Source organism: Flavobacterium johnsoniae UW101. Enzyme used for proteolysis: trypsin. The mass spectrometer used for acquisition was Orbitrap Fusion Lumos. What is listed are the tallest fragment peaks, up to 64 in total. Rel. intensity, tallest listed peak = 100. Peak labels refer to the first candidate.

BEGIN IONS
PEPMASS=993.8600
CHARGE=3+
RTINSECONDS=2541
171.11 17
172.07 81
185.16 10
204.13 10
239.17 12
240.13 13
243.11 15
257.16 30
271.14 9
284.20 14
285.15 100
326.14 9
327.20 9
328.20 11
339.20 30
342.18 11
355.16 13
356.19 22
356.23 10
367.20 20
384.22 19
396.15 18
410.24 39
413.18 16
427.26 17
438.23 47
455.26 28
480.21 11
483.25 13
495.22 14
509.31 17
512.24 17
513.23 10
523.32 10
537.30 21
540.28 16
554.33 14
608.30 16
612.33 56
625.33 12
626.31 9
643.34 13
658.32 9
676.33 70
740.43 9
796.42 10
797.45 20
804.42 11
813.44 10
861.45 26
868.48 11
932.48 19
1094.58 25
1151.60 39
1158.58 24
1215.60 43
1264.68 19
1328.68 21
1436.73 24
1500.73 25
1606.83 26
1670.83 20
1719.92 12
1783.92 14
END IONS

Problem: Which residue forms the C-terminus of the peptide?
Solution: K (lysine).

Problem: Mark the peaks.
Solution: 171.11 is internal VA; 172.07 is b2; 204.13 is y2; 257.16 is a3; 284.20 is internal LVA; 285.15 is b3; 327.20 is internal NLV; 355.16 is internal GPEA; 356.23 is a4; 367.20 is b4-NH3; 384.22 is b4; 427.26 is a5; 438.23 is b5-NH3; 455.26 is b5; 480.21 is y4; 483.25 is internal PEAGK; 537.30 is b6-NH3; 554.33 is b6; 608.30 is y12++; 612.33 is y6-CH4SO; 658.32 is y6-H2O; 676.33 is y6; 740.43 is y7-CH4SO; 797.45 is y8-CH4SO; 804.42 is y7; 861.45 is y8; 868.48 is b9; 932.48 is y9; 1094.58 is y11-CH4SO; 1151.60 is y12-CH4SO; 1158.58 is y11; 1215.60 is y12; 1264.68 is y13-CH4SO; 1328.68 is y13; 1436.73 is y15-CH4SO; 1500.73 is y15; 1606.83 is y17-CH4SO; 1670.83 is y17; 1719.92 is y18-CH4SO; 1783.92 is y18

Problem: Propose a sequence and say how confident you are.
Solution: GNLVAVISNGTAVLGLGDIGPEAGKPVM[Oxidation]EGK (high, 99%)

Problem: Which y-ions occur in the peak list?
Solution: y2, y4, y6, y7, y8, y9, y11, y12, y13, y15, y17 and y18.

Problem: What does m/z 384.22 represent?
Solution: The ion observed at m/z 384.22 is b4. It represents the first 4 residues (GNLV), charge 1+.

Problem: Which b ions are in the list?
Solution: b2, b3, b4, b5, b6 and b9.

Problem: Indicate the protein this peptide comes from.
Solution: Malate dehydrogenase (Oxaloacetate-decarboxylating) (NADP(+))., Phosphate acetyltransferase (Fjoh_1651, A5FJD9), residues 65 to 95.